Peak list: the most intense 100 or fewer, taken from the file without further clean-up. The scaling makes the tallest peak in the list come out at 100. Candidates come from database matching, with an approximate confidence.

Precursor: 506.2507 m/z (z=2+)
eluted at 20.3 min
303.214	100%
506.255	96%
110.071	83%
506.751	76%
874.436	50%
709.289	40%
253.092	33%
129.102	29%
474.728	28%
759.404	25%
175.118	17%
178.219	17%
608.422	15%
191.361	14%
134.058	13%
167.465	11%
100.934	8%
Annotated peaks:
175.118,y1
303.214,y2
759.404,y6
874.436,y7
253.092,b2
709.289,b6
110.071,imm(H)
First choice: HDQNVDKR (prob. 98%)
PTMs: none; Elemental formula: C40H66N16O15; Theoretical neutral mass: 1010.4894 Da; Precursor error: -2.5 ppm; Bonds covered: 4 of 7; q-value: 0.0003; Measured neutral mass: 1010.487 Da; Cleavage: one end was not made by the enzyme

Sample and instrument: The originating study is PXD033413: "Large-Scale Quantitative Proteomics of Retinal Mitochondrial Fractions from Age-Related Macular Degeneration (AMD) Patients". Sample from Homo sapiens. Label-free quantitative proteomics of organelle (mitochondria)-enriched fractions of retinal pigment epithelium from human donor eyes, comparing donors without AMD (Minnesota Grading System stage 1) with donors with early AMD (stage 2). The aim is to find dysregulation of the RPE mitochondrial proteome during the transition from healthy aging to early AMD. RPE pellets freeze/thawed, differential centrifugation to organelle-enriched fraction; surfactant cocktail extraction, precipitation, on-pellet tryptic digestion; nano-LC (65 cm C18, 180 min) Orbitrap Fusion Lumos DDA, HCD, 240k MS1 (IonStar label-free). Sample conditions: material: retinal pigment epithelium, organelle-enriched fraction; clinical group: early AMD (Minnesota Grading System stage 2). The protein sample was treated with trypsin for digestion. Instrument used: Orbitrap Fusion Lumos.